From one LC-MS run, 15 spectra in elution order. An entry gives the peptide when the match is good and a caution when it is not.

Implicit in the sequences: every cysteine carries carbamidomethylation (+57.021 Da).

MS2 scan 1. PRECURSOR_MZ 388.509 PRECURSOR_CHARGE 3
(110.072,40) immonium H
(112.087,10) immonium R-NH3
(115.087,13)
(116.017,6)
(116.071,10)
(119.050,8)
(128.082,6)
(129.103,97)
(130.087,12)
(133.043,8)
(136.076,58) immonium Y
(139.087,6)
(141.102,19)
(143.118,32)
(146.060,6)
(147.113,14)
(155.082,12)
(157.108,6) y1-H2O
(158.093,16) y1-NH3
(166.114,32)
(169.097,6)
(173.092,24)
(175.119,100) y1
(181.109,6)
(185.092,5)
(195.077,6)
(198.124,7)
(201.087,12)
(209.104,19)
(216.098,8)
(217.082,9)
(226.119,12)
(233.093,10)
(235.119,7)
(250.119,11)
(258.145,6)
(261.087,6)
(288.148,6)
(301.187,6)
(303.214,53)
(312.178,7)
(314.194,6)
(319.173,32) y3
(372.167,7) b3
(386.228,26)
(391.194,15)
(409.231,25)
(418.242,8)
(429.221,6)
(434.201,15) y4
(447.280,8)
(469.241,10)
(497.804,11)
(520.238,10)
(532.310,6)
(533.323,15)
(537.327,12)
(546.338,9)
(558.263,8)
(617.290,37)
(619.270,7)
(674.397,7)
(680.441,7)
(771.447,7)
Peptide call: YAHAGETDGSR (probable)

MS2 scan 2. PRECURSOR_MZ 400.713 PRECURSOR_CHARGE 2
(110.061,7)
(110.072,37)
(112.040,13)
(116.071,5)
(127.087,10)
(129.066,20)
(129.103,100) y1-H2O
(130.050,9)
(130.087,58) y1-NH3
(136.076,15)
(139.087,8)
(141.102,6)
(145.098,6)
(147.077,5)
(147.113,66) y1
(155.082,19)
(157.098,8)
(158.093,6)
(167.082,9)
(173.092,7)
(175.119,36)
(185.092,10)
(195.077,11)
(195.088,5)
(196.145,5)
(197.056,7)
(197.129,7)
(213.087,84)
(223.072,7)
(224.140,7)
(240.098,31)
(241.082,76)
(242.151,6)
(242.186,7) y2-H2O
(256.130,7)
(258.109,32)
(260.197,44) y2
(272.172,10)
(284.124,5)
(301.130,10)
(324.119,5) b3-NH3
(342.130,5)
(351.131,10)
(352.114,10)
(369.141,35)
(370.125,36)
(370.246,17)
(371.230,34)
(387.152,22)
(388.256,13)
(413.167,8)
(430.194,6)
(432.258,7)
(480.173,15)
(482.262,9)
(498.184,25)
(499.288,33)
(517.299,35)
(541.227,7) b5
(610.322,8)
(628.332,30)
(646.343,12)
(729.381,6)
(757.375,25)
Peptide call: EPNEALK (favoured)

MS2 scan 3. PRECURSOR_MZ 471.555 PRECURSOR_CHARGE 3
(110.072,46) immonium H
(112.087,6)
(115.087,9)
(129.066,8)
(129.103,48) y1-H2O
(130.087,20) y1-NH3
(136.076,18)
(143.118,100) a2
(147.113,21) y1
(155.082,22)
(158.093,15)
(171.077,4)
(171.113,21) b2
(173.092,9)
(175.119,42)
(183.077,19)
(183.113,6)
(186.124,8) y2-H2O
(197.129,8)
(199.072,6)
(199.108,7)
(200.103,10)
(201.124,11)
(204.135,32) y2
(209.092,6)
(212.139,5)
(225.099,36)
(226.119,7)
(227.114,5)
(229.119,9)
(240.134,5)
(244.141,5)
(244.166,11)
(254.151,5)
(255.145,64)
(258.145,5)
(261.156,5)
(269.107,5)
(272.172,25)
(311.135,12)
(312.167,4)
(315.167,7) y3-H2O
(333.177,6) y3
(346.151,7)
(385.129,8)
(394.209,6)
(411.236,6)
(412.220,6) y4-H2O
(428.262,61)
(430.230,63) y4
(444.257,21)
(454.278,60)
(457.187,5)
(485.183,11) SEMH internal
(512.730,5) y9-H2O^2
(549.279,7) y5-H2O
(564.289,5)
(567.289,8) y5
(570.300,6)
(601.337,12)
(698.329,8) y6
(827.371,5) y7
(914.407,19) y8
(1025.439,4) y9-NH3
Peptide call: AVEAQSEMHPEGK (secure)

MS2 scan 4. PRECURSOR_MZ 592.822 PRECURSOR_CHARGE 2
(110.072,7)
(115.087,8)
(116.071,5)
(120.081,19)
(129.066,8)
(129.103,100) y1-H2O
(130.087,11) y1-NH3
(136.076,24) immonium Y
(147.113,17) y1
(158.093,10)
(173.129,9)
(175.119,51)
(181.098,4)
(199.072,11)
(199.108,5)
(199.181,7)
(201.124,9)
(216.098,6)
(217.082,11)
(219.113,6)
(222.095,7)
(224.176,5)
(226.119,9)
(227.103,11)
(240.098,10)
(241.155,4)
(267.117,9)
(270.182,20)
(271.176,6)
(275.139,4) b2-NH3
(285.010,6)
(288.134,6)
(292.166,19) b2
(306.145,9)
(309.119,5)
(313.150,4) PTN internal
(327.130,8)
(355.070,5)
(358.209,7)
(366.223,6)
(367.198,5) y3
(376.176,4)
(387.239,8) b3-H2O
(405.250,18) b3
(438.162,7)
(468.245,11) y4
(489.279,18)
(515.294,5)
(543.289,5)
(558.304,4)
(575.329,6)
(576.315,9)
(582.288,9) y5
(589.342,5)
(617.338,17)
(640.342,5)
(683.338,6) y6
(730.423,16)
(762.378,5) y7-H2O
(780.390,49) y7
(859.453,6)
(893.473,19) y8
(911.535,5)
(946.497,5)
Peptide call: YKLPTNTGYK (secure)

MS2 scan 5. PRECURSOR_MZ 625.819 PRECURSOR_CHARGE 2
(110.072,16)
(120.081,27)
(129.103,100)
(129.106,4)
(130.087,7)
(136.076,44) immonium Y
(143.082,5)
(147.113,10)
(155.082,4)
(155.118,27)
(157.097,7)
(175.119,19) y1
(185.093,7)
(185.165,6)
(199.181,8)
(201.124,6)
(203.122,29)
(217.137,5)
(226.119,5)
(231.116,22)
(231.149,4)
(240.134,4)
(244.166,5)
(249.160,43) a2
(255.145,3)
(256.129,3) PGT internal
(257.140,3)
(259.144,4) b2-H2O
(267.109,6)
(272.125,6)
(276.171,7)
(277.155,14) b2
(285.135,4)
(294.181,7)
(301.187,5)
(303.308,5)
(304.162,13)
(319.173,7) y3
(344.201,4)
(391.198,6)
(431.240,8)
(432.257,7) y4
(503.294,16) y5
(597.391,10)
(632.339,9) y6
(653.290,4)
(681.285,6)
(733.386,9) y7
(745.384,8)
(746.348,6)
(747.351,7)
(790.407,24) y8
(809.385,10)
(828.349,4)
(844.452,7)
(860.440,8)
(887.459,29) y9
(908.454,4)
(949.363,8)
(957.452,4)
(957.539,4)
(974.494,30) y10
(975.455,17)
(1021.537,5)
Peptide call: YISPGTEAISGR (probable)

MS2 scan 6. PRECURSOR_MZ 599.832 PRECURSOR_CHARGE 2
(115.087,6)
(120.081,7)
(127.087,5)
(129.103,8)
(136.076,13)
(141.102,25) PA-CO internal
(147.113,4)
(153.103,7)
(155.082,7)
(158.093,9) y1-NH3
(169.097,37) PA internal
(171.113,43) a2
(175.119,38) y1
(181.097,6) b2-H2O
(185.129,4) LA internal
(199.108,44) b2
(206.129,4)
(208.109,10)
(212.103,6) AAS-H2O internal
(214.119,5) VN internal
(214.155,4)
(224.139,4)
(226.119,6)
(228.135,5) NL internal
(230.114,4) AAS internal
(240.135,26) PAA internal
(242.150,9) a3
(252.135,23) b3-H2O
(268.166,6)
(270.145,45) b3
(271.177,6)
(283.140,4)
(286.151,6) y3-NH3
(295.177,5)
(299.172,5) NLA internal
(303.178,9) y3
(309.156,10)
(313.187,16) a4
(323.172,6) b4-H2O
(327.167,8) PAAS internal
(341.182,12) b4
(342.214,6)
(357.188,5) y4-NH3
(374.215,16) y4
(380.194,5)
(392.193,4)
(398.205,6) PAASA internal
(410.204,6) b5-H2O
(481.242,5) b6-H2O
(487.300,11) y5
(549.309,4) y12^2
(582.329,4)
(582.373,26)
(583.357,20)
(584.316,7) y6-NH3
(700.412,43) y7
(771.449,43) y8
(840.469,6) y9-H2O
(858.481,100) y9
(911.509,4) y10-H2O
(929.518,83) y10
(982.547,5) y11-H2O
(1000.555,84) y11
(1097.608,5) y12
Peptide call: TPAASAVNLAGAR (secure)

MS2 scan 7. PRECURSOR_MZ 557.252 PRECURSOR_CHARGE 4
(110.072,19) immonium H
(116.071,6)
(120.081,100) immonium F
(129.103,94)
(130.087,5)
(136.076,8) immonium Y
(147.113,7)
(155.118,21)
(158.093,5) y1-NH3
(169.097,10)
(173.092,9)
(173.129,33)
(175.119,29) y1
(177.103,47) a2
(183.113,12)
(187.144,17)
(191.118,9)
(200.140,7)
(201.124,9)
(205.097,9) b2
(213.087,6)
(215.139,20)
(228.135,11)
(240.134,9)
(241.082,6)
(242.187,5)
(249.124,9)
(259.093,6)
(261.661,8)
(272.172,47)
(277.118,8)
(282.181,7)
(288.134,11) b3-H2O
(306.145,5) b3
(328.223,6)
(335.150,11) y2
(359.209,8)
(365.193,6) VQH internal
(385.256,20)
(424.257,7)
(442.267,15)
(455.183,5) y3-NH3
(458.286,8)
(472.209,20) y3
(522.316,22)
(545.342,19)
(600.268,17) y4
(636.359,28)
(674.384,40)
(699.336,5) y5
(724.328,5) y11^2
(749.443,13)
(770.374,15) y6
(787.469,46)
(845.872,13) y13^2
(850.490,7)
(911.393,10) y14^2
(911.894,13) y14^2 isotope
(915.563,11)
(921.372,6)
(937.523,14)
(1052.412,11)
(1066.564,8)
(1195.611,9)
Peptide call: GFTVMNENERYDAVQHCR (secure)
Likely interfering peptide: KAFEEESTLNHIPR (3+), giving b2 200.140, y2 272.172, y3 385.256, y4 522.316, y5 636.359, y6 749.443, y7 850.490, y8 937.523, y9 1066.564, y10 1195.611

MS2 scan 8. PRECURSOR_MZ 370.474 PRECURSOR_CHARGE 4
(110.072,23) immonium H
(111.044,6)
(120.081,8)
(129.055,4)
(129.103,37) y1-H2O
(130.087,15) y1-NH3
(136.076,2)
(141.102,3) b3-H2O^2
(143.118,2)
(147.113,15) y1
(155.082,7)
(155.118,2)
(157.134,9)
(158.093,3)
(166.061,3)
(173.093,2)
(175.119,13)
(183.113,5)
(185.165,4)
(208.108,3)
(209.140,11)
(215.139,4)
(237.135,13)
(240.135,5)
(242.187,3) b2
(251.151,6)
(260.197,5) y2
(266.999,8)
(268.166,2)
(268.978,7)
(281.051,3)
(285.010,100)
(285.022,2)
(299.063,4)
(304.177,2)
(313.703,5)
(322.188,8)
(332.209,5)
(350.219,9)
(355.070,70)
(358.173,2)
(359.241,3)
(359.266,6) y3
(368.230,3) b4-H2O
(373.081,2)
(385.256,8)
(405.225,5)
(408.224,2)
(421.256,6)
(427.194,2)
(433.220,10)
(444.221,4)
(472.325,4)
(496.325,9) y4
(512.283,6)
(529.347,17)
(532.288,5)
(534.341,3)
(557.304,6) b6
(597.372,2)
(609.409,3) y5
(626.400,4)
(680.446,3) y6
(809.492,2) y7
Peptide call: LKGSGNLEAIHVIK (secure)

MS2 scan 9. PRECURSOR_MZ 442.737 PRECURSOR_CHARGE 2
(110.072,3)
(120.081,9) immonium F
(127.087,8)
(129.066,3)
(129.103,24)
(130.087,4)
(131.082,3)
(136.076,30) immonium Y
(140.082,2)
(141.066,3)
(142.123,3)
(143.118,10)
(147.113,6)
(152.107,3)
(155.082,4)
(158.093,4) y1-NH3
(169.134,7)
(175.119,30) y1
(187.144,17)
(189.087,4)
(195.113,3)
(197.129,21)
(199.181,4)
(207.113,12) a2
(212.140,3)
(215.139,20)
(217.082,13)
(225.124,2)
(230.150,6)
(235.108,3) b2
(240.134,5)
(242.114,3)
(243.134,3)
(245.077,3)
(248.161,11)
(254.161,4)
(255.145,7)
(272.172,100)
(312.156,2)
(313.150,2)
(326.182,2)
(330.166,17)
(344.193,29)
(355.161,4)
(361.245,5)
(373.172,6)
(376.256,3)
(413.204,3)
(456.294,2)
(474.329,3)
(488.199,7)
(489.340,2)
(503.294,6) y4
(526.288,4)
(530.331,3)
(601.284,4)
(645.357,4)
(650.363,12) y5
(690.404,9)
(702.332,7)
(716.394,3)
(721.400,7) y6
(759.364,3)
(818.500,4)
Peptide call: YAFSQLR (probable)

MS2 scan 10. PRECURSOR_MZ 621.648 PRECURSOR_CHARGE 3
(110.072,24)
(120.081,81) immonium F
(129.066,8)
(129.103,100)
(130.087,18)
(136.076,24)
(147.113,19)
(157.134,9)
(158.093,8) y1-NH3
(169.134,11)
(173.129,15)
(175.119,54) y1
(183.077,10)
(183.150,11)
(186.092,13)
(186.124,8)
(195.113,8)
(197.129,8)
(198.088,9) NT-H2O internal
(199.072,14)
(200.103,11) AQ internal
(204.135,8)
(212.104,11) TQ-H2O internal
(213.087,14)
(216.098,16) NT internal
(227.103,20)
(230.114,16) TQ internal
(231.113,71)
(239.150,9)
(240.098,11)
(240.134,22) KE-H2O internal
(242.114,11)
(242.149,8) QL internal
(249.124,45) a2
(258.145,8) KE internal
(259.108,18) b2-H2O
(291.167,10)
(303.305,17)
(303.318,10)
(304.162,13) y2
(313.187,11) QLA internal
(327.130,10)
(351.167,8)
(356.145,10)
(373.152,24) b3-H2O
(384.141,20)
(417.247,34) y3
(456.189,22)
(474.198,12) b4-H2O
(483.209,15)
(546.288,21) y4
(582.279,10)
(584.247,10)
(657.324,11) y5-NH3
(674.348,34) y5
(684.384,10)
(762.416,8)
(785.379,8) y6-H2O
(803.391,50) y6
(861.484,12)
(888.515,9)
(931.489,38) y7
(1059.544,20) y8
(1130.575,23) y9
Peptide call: EFNTQLAQKEQELER (secure)

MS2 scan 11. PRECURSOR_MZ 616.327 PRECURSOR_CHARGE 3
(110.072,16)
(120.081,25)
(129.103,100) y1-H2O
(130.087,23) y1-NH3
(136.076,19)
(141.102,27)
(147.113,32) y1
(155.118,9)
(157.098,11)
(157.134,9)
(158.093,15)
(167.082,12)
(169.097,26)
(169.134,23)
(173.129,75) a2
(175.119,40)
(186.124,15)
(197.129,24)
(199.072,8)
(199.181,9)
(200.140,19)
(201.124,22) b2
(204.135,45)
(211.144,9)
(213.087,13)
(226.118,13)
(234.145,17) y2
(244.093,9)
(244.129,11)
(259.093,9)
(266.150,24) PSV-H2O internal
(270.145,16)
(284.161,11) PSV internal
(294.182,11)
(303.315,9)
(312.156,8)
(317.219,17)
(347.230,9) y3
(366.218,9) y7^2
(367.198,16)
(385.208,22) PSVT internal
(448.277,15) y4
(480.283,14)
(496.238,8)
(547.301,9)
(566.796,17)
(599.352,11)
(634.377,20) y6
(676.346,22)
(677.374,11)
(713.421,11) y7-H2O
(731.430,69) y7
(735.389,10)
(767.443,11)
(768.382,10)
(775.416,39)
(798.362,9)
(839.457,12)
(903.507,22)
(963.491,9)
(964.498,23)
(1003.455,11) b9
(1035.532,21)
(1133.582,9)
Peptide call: SLDKMENANIPSVTLSK (secure)

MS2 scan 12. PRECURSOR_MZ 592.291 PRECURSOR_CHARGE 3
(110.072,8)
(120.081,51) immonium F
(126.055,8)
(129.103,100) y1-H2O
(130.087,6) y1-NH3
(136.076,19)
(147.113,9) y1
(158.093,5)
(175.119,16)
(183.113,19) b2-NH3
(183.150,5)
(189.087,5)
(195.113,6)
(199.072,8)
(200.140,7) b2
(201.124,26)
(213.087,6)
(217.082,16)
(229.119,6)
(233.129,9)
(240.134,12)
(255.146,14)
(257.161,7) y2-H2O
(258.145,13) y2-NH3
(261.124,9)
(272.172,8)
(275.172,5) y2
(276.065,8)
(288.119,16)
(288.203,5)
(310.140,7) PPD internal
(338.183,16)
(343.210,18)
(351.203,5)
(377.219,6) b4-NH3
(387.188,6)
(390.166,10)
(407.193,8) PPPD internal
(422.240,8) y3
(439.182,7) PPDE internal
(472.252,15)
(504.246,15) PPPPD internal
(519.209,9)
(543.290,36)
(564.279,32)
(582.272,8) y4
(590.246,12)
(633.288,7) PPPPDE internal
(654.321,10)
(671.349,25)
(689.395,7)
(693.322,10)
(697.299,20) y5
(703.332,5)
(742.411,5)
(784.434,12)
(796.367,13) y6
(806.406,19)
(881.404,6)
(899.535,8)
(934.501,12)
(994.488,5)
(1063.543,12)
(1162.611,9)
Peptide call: AKPPPPDEFVDCFQK (secure)

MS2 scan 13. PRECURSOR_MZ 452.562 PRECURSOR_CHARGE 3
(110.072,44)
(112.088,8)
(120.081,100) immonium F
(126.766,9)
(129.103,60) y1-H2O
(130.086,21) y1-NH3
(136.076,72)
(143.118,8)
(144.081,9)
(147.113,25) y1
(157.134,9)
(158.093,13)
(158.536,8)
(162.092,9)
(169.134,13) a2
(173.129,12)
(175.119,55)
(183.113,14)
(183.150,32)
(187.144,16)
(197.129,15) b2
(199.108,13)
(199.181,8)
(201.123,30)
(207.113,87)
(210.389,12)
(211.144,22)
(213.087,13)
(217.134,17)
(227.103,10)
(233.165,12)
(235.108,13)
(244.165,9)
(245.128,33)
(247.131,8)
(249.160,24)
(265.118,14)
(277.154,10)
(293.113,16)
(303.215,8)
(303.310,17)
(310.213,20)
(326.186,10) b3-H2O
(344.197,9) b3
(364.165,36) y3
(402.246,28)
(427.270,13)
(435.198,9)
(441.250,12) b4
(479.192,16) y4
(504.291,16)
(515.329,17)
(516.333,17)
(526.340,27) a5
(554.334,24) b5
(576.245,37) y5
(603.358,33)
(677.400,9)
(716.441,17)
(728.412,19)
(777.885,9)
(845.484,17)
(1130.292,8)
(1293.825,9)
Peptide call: VPFPIPEPDGCK (secure)

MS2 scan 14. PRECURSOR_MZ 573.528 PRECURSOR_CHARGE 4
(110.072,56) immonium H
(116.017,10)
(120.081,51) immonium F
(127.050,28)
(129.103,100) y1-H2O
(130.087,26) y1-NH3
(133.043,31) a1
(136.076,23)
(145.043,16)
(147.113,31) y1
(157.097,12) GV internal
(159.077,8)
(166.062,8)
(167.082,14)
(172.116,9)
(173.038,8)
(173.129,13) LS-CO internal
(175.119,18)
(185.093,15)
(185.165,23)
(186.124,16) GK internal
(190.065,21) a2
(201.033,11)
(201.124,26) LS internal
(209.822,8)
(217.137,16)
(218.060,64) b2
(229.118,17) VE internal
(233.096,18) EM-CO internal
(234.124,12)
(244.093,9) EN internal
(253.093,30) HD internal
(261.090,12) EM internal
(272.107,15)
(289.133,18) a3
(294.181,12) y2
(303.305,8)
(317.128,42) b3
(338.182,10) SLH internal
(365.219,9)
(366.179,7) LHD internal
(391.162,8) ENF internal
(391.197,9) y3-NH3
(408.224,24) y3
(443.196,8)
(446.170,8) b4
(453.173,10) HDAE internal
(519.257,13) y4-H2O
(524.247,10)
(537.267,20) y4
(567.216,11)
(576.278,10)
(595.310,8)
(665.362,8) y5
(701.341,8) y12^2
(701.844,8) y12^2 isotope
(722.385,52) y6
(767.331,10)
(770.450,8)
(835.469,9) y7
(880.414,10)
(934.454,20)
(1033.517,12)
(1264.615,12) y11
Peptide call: CGVEMLSLHDAENIGKENFK (secure)

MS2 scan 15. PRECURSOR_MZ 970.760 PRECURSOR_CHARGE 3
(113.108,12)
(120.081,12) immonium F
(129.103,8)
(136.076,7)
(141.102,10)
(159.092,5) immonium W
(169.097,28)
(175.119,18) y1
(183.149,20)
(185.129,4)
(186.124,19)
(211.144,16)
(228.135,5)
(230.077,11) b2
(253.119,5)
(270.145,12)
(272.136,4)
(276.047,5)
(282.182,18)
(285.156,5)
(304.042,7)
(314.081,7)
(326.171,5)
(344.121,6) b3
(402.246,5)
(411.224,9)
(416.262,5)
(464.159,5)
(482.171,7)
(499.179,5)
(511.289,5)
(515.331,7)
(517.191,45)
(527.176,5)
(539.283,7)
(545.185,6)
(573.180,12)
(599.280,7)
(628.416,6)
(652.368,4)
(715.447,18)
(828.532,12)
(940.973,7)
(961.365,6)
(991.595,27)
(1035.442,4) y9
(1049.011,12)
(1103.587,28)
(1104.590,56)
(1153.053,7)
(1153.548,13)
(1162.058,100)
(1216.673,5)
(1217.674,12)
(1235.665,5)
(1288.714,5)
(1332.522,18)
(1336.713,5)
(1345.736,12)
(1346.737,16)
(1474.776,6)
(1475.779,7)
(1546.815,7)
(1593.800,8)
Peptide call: DNNLGGAVVWPLDM(ox)DDFSGSFCHQGR (uncertain)

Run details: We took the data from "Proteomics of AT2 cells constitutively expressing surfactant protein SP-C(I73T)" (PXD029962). Sample from Mus musculus. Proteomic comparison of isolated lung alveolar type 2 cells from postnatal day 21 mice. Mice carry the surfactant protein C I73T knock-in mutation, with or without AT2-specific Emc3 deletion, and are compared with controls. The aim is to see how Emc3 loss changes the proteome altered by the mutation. Conditions of this sample: strain: C57BL/6J; material: isolated lung alveolar type 2 cells; genotype: Sftpc I73T knock-in (I73T/CreERT). The enzyme used for digestion was trypsin. Measured on Q Exactive HF (HCD).